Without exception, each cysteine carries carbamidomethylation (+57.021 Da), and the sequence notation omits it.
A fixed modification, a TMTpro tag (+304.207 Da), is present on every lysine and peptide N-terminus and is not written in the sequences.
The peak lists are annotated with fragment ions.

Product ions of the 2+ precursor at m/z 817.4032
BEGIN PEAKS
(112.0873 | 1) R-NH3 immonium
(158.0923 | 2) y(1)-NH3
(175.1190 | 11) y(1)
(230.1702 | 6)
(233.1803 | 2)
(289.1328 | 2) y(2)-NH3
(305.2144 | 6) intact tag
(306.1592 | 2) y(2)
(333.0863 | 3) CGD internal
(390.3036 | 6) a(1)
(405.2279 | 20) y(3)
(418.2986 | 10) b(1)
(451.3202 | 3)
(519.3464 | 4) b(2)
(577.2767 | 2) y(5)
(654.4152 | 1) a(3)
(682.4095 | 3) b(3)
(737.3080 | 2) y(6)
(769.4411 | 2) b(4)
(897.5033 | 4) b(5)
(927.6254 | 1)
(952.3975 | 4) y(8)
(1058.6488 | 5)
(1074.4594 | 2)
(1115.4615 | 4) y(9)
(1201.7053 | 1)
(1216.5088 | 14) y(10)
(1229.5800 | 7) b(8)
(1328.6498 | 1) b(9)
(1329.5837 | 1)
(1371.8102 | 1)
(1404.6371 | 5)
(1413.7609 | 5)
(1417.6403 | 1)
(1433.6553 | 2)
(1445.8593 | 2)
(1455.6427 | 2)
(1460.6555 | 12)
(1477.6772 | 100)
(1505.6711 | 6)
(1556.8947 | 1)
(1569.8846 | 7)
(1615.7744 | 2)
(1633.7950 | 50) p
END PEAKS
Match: ITYSQCGDVMR
Confidence in the match: 99%
Next best: none
PTMs: only the fixed ones
Monoisotopic mass: 1632.7925 Da
Error: -0.4 ppm
Explained intensity: 49%
Cleavages seen: 9 of 10
Precursor neutral mass: 1632.792 Da

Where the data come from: The sample comes from Python bivittatus. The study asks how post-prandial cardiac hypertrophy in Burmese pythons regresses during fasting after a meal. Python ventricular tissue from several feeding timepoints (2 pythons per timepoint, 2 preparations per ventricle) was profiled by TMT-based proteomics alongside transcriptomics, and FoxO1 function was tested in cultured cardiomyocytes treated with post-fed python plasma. Recorded for this sample: material: heart ventricle tissue; mixed: pooled feeding timepoints (TMT multiplex). Digestion: trypsin. Spectra from Q Exactive HF-X. Where isotope peaks gave a fragment's charge, it was converted to its singly charged m/z.